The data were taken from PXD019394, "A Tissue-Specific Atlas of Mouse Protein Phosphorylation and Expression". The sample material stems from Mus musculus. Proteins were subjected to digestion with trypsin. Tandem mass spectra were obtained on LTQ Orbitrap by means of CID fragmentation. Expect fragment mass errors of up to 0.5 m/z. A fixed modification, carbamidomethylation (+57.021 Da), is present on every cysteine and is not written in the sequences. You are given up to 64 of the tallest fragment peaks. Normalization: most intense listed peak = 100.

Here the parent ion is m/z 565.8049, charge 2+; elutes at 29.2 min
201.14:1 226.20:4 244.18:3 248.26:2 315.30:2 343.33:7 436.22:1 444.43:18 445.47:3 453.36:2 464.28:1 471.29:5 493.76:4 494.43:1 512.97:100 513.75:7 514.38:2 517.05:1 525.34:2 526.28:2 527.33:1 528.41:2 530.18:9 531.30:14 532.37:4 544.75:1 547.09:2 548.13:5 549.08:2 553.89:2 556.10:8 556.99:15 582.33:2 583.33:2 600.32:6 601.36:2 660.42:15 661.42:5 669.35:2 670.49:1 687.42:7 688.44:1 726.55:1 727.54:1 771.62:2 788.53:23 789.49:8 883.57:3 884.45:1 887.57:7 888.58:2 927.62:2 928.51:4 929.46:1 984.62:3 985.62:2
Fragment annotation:
- y2 +TK, 248.26
- y5 +SPV, 531.30
- y6 +E, 660.42
- y7 +Q, 788.53
- y8 +V, 887.57
- b3 +GSV, 244.18
- b4 +V, 343.33
- b5 +Q, 471.29
- b6 +E, 600.32
- b7 +S, 687.42
- b9 +PV, 883.57
- b10 +T, 984.62
- b3-H2O, 226.20
- b5-H2O, 453.36
- b6-H2O, 582.33
- b7-H2O, 669.35
- a4, 315.30
- y4 or y8++, 444.43
- p-H2O++, 556.99
- y5 iso1, 532.37
- b6 iso1, 601.36
- y6 iso1, 661.42
- b7-H2O iso1, 670.49
- b7 iso1, 688.44
- y7 iso1, 789.49
- b9 iso1, 884.45
- y8 iso1, 888.58
- b10 iso1, 985.62
Candidates, best first: {"GSVVQESPVTK": "99%"}
Formula: C48H83N13O18 | Intensity explained: 49% | Bonds covered: 7 of 10 | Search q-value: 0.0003 | Source protein: Bridge-like lipid transfer protein family member 1 (Bltp1, A2AAE1) | Observed mass: 1129.595 Da